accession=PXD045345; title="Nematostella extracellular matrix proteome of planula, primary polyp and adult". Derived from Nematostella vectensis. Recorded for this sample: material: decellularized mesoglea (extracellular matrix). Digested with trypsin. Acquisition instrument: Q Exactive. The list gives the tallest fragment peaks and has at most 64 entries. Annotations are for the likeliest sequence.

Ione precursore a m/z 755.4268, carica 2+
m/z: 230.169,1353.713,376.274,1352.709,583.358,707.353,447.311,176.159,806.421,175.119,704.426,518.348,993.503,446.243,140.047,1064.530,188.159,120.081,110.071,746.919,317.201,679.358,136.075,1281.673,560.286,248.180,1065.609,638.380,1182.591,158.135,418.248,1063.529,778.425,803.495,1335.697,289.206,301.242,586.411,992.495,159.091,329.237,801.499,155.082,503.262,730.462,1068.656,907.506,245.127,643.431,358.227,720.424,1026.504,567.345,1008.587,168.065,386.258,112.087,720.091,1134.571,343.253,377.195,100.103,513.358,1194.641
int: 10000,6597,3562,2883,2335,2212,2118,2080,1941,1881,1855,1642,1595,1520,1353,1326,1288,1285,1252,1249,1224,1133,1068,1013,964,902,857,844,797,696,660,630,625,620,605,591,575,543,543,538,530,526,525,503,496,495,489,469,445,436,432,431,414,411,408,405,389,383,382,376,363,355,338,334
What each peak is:
  376.274 y1 +K(tmt)
  447.311 y2 +A
  518.348 y3 +A
  704.426 y4 +W
  803.495 y5 +V
  317.201 b1 +(tmt)-S
  446.243 b2 +E
  503.262 b3 +G
  560.286 b4 +G
  707.353 b5 +F
  806.421 b6 +V
  992.495 b7 +W
  1063.529 b8 +A
  1134.571 b9 +A
  289.206 a1
  418.248 a2
  679.358 a5
  778.425 a6
  120.081 imm F
  159.091 imm W
  230.169 intact tag
First choice: (tmt)-SEGGFVWAAK(tmt)
Posterior probability: 99%
Modified residues: a TMT 6/10/11-plex tag on the N-terminus and a TMT 6/10/11-plex tag on K10; Theoretical neutral mass: 1508.8393 Da; Precursor mass error: -0.2 ppm; Intensity explained: 46%; Bonds covered: 9 of 9; Protein: Isocitrate dehydrogenase [NADP] (NEMVEDRAFT_v1g205753, A7S2F7); Residues: 243-252; Species: Nematostella vectensis